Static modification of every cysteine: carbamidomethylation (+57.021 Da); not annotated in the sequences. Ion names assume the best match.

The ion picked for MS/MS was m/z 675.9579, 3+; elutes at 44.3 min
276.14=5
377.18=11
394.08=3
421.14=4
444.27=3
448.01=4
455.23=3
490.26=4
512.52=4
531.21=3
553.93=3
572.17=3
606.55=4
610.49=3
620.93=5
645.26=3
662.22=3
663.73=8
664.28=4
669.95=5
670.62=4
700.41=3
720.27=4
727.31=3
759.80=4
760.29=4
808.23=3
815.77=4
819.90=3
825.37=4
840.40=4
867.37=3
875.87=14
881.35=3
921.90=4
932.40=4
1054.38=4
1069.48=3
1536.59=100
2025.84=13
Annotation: [(727.31, "y6"), (840.40, "y7 +I"), (663.73, "y9 2+ +Y(ph)Y(ph)"), (720.27, "y10 2+ +L"), (1536.59, "y11 +P"), (875.87, "y13 2+ +TI"), (276.14, "b2 +FQ"), (377.18, "b3 +T"), (700.41, "b6 +IPL"), (759.80, "y11-H2O 2+"), (760.29, "y11-NH3 2+"), (669.95, "p-H2O 3+"), (2025.84, "p")]
Peptide call: FQTIPLY(ph)Y(ph)IEDHNGR
Probability: 0.99
Molecular formula: C86H126N22O31P2
Monoisotopic mass: 2024.8435 Da
Precursor mass error: +4.1 ppm
Share of listed intensity explained: 65%
Bonds covered: 7 of 14
Protein's organism: Homo sapiens

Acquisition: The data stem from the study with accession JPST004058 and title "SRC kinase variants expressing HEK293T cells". This one is from Homo sapiens. Experimental condition: strain: HEK293T; material: cell lysate; extract: TiO2 phosphopeptide enrichment. Digested with trypsin.